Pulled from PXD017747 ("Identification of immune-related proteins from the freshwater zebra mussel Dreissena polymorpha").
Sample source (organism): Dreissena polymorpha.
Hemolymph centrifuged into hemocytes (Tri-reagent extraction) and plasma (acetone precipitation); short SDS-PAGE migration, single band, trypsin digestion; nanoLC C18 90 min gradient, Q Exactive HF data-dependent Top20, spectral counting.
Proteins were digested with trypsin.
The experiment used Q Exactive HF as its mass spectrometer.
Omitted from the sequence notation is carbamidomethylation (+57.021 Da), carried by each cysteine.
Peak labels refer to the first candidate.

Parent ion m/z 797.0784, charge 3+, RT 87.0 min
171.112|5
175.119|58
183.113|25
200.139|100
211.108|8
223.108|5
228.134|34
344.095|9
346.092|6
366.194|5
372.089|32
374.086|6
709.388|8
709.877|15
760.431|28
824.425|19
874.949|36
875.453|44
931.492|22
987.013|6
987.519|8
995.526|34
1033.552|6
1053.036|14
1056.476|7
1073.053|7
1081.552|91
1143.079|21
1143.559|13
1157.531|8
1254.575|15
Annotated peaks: 175.119: y1 +R; 760.431: y6; 1033.552: y8 +CL; 709.388: y11(2+) +LRD; 824.425: y13(2+) +TE; 874.949: y14(2+) +T; 931.492: y15(2+) +L; 995.526: y16(2+) +Q; 1053.036: y17(2+) +D; 1081.552: y18(2+) +G; 228.134: b2 +NL; 987.013: y16-NH3(2+); 1073.053: y18-NH3(2+); 211.108: b2-NH3; 200.139: a2; 171.112: internal LG; 875.453: y14(2+) 13C; 987.519: y16-NH3(2+) 13C
Proposed sequence: NLGDQLTTELRDCLPIFLDR
Posterior probability: 99%
PTMs: only the fixed ones; Elemental formula: C103H169N29O34S; Calculated mass: 2388.2107 Da; Mass error: +1.1 ppm; Matched intensity: 76%; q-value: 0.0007; Source protein: Uncharacterized protein (DPMN_021263, A0A9D4NNU3); Species: Dreissena polymorpha; Precursor neutral mass: 2388.213 Da; Residues the ladder does not order: N1-L2, T8-E9, L10-D12, C13-L14, P15-D19